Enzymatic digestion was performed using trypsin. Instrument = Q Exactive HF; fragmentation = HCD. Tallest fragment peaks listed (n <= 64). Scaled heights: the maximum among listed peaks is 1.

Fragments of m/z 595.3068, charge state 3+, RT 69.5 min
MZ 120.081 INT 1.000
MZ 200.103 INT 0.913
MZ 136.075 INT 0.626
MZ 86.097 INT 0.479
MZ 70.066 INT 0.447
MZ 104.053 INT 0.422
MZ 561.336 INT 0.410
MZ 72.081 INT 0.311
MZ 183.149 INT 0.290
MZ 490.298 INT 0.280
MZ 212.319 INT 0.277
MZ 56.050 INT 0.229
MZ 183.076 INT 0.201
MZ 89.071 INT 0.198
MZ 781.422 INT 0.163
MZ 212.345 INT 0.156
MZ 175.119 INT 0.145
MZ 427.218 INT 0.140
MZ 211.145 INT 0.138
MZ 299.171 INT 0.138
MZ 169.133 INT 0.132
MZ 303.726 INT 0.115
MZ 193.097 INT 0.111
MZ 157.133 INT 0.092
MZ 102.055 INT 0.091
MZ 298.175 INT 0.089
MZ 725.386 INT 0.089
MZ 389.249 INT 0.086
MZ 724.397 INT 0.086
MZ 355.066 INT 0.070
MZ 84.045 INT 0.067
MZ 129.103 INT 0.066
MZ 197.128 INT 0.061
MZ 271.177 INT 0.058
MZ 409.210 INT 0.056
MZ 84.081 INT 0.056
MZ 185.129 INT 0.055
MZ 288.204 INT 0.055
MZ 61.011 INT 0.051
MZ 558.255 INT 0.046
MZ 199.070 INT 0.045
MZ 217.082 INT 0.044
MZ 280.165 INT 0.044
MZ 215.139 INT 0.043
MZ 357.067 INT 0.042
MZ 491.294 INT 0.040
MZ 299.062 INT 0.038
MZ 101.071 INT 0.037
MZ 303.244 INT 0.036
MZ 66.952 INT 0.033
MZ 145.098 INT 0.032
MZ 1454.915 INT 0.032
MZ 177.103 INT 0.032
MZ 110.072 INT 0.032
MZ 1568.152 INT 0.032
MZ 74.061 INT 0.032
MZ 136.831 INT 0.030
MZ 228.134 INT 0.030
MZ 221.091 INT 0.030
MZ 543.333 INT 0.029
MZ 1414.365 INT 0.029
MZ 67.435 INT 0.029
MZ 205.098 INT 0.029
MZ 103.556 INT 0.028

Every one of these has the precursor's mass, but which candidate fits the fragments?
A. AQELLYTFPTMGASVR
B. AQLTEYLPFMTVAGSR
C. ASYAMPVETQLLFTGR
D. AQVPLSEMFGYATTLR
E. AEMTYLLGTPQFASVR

Candidate D. How many b and y ions does each candidate match? 2 for A, 2 for B, 1 for C, 10 for D and 1 for E.

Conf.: confident
Peak identities: immonium P 70.07; immonium V 72.08; immonium T 74.06; immonium E-H2O 84.05; immonium L/I 86.10; immonium Q 101.07; immonium E 102.06; immonium M 104.05; immonium F 120.08; immonium Y 136.08; internal-VP-CO 169.13; y1 175.12; internal-FG-CO 177.10; b2-NH3 183.08; internal-PL-CO 183.15; internal-GY-CO 193.10; internal-VP 197.13; internal-SE-H2O 199.07; b2 200.10; internal-FG 205.10; internal-PL 211.15; internal-TL 215.14; internal-SE 217.08; internal-GY 221.09; internal-QV 228.13; a3 271.18; internal-PLS-H2O 280.17; y2 288.20; internal-PLS 298.18; b3 299.17; y3 389.25; internal-PLSE 427.22; y4 490.30; b5-H2O 491.29; internal-PLSEM 558.26; y5 561.34; y6 724.40; b7 725.39; y7 781.42